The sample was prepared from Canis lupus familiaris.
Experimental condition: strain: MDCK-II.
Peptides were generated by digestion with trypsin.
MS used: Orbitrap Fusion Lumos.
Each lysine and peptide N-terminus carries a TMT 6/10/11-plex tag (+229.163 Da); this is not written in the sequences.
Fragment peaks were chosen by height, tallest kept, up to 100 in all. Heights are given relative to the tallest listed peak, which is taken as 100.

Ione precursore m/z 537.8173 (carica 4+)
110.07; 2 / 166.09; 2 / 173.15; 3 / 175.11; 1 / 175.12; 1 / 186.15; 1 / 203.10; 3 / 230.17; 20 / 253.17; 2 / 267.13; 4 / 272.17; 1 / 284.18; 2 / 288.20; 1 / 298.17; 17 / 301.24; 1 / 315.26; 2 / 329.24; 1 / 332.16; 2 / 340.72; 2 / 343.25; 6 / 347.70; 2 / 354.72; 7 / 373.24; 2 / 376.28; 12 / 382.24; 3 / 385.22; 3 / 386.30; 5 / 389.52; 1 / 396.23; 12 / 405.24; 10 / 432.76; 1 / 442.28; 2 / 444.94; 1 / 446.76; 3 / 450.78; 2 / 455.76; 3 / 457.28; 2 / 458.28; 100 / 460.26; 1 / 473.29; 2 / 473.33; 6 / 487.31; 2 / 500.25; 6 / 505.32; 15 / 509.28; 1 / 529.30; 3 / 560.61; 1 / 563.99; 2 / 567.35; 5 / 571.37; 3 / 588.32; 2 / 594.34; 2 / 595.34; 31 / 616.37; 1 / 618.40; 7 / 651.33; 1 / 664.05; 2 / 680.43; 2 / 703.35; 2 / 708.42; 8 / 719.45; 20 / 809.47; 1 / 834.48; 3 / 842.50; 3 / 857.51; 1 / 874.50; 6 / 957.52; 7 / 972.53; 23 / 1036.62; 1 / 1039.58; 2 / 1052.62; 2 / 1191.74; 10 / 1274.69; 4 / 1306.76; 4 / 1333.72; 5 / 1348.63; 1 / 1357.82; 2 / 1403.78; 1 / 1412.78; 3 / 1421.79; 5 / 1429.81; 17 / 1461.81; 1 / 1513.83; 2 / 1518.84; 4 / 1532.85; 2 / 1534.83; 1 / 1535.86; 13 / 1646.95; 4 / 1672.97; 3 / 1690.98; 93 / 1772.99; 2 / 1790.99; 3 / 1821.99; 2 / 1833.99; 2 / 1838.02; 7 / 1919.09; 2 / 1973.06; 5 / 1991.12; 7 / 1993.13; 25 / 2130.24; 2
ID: LDLRDDKDTIEK, confident, 99%
Formula: C85[13C]12H165N20[15N]3O30
Mass error: -0.3 ppm
Share of listed intensity explained: 54%
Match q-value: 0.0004
Neutral mass: 2147.240 Da
Stretches of unproven order: none
Interpreted peaks:
tag ion	230.17
a1	315.26
b1	343.25
y1	376.28
int DLR	385.22
b2	458.28
int DK	473.29
y2-H2O	487.31
int DLRD	500.25
y2	505.32
b3	571.37
int DDK	588.32
y3	618.40
int DDKD	703.35
y4	719.45
y5	834.48
b5	842.50
b6	957.52
y6	1191.74
y7	1306.76
y8-H2O	1403.78
b8-NH3	1412.78
y8	1421.79
b8	1429.81
b9-NH3	1513.83
y10-H2O	1672.97
y10	1690.98
b11	1772.99